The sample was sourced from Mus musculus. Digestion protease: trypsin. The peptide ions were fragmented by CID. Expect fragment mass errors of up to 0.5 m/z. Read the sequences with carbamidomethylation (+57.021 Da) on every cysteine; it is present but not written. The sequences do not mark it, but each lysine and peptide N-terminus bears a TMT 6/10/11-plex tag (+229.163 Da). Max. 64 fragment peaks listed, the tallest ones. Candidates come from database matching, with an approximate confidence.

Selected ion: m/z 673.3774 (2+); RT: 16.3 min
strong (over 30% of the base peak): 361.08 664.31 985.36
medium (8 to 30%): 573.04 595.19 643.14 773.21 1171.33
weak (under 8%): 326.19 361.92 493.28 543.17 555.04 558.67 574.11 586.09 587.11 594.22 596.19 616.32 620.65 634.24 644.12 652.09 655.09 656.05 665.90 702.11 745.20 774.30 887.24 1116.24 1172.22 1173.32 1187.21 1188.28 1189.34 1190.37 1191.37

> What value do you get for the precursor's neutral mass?
Mass (neutral) 1344.740 Da, computed as (m/z − 1.00728) × 2.

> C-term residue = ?
Arginine, symbol R.

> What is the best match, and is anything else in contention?
GKEPDGER
Assignment confidence: 0.95

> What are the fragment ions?
y_3	361.08
y_3 iso1	361.92
b_5++	493.28
y_5	573.04
y_5 iso1	574.11
b_7++	586.09
precursor-H2O++	664.31
a_3	745.20
b_3	773.21
b_3 iso1	774.30
b_5	985.36
b_7	1171.33
b_7 iso1	1172.22

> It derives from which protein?
CB1 cannabinoid receptor-interacting protein 1 (Cnrip1, Q5M8N0), residues 75 to 82.